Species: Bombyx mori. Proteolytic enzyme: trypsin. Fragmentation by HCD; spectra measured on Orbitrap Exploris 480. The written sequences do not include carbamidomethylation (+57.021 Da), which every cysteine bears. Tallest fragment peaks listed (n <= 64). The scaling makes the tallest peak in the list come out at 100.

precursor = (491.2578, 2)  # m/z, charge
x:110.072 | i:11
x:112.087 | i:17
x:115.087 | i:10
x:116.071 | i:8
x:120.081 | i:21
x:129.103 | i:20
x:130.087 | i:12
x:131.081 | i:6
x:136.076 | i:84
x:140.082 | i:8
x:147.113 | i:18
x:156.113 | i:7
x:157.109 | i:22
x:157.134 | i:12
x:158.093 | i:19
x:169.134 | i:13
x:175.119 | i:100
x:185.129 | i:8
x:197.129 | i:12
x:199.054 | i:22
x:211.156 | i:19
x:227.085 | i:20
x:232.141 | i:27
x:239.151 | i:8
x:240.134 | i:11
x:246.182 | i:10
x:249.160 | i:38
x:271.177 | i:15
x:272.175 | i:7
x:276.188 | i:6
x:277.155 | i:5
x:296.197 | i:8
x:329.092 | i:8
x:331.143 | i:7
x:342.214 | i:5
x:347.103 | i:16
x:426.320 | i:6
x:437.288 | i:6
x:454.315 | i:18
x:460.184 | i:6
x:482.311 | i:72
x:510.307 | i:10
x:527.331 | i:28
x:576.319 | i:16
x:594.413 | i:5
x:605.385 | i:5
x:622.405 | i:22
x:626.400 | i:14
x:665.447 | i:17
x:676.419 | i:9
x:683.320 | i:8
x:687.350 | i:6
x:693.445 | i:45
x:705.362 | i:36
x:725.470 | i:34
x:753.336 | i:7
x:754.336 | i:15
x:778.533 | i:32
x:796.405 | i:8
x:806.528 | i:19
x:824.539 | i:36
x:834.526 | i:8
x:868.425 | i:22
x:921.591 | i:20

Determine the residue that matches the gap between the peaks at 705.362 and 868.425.
Taking the difference yields 163.063, in agreement with tyrosine (Y), residue mass 163.063.

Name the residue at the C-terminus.
It is lysine (K).

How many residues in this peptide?
It contains 8 residues.

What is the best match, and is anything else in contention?
LYEGCIVK (0.99)

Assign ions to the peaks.
- 136.076: imm(Y)
- 249.160: a2+
- 705.362: y6+
- 868.425: y7+
- 129.103: y1-H2O+
- 147.113: y1+
- 347.103: EGC internal
- 576.319: y5+
- 130.087: y1-NH3+
- 246.182: y2+
- 329.092: EGC-H2O internal
- 331.143: GCI internal
- 687.350: y6-H2O+
- 460.184: EGCI internal
- 277.155: b2+
Likely co-fragmented peptide: RVVVPAALR/2 at m/z 490.82, with y1+ 175.119, b4+ 454.315, y5+ 527.331, b6+ 622.405, y6+ 626.400, b7+ 693.445, y7+ 725.470, b8+ 806.528, y8+ 824.539